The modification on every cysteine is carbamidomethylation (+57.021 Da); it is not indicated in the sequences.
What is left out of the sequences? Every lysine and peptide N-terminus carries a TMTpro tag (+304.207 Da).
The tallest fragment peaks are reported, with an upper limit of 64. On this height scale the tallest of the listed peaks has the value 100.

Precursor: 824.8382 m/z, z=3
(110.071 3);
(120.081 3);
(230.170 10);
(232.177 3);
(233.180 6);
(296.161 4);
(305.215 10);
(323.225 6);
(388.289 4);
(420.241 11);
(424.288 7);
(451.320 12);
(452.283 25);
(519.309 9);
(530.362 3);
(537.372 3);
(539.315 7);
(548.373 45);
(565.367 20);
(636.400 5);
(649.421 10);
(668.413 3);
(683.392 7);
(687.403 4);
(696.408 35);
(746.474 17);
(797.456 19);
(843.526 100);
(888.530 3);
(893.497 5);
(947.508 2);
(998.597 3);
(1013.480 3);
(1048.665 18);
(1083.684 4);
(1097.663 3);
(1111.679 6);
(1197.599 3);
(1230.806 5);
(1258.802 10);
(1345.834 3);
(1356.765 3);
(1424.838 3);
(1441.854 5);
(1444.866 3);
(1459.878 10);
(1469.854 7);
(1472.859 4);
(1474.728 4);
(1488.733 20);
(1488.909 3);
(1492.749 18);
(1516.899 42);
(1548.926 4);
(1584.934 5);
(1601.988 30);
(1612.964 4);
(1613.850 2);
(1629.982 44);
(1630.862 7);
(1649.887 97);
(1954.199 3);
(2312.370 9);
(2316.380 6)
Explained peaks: [(451.320, "y1 +K"), (548.373, "y2 +P"), (649.421, "y3 +T"), (746.474, "y4 +P"), (843.526, "y5 +P"), (1424.838, "y11"), (1954.199, "y13 +PK"), (420.241, "b1 +D"), (519.309, "b2 +V"), (1048.665, "b4 +PK"), (1258.802, "b6 +PI"), (1345.834, "b7 +S"), (1459.878, "b8 +N"), (1516.899, "b9 +G"), (1629.982, "b10 +L"), (530.362, "y2-18"), (1441.854, "b8-18"), (1612.964, "b10-17"), (1230.806, "a6"), (1488.909, "a9"), (1601.988, "a10"), (296.161, "internal PPT"), (305.215, "intact tag")]
Call: DVPKPISNGLPPTPK
Estimated probability: 99%
Chemical formula: C95[13C]21H193N21[15N]6O30
Calculated monoisotopic mass: 2471.4933 Da
Precursor mass error: -0.2 ppm
Bonds covered: 12 of 14
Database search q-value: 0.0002
From protein: Mitogen-activated protein kinase kinase kinase kinase 3 (Map4k3, Q924I2)
Residues: 506-520

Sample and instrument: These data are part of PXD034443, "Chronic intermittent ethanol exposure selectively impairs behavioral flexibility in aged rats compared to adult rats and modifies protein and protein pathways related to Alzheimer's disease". This sample is of Rattus norvegicus origin. Sample details: material: hippocampus; time: aged (70 weeks old at start); tmt mix: ethanol gavage and water gavage rats; fraction: 12. For digestion, trypsin was used. Instrument of acquisition: Q Exactive HF.